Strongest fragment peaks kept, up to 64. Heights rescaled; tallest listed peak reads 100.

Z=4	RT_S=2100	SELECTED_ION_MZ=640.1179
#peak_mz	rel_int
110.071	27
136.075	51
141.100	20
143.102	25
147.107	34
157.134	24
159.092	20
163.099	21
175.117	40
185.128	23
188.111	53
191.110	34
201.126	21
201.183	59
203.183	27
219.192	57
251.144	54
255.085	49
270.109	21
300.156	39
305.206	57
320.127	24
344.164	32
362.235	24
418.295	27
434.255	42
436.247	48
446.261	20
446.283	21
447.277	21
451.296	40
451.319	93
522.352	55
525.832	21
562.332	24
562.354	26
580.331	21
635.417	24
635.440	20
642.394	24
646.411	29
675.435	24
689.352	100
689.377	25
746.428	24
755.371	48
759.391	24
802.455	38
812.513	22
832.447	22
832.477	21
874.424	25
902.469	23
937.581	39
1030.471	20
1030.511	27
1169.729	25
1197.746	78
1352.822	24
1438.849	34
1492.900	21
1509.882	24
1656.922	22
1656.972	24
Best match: (+304.21)-K(+304.21)AELFPGSAFVIGADTAVR
ID confidence: fairly high
Other possibilities: (+304.21)-GSLLK(+304.21)EYC(+57.02)EPHLAK(+304.21), very low
Monoisotopic mass: 2556.4525 Da
Share of listed intensity explained: 21%
Measured neutral mass: 2556.442 Da
Residues the ladder does not order: K1-E3, P6-S8, G13-V18
Fragment annotation (first sequence): 175.117: y1 | 689.352: y7 | 802.455: y8 | 937.581: b3 | 525.832: b4 2+ | 1197.746: b5 | 1438.849: b8 | 1509.882: b9 | 1656.972: b10 | 902.469: y18-NH3 2+ | 746.428: b9-H2O 2+

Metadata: Source species: Arachis hypogaea. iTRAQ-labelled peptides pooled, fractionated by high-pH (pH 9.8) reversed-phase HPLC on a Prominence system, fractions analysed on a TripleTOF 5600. The sample: run type: fraction series; material: shell; extract: high-pH reversed-phase peptide fraction; itraq channels: mixed treatment conditions. Digestion: trypsin. The instrument used was TripleTOF 5600.